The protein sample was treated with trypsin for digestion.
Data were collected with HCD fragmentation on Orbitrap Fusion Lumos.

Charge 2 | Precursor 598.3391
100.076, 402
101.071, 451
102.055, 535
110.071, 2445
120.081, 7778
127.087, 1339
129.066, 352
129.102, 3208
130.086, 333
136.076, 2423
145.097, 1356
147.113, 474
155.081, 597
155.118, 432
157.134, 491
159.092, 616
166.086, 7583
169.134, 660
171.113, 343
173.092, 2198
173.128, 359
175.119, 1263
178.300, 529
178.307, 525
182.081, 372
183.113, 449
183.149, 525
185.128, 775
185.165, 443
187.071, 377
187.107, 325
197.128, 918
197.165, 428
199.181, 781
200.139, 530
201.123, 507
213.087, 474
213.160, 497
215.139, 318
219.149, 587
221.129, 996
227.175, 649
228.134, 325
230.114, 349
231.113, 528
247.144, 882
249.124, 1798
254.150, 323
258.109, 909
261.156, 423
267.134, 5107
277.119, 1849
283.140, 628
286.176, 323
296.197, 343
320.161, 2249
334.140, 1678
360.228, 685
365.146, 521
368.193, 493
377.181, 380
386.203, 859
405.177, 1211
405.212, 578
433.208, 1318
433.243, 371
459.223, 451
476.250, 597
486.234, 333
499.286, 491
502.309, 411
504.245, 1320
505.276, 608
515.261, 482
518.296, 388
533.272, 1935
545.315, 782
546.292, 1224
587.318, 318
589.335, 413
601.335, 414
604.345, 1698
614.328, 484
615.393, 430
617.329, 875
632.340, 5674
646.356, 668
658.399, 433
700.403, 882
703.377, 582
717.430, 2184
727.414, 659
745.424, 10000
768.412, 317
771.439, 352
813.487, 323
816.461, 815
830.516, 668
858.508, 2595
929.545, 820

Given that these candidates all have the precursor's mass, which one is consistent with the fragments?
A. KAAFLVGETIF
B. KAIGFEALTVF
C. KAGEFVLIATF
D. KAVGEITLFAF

C fits best.

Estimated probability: 99%
Fragment assignments:
ion	m/z
internal AG-CO	101.071
immonium E	102.055
immonium F	120.081
internal AG	129.066
internal AT-CO	145.097
internal AT-H2O	155.081
internal IA-CO	157.134
y1	166.086
internal AT	173.092
b2-NH3	183.113
internal IA	185.128
internal VL-CO	185.165
internal GE	187.071
internal LI-CO	199.181
b2	200.139
internal VL	213.160
internal FV-CO	219.149
internal LI	227.175
internal FV	247.144
y2-H2O	249.124
internal AGE	258.109
y2	267.134
internal EF	277.119
internal IAT	286.176
y3-H2O	320.161
internal GEF	334.140
internal FVL	360.228
b4-H2O	368.193
b4	386.203
internal AGEF	405.177
internal GEFV	433.208
y4-H2O	433.243
a5	505.276
b5-H2O	515.261
b5	533.272
precursor-H2O²⁺	589.335
a6	604.345
b6-H2O	614.328
b6	632.340
a7	717.430
b7-H2O	727.414
b7	745.424
a8	830.516
b8	858.508
b9	929.545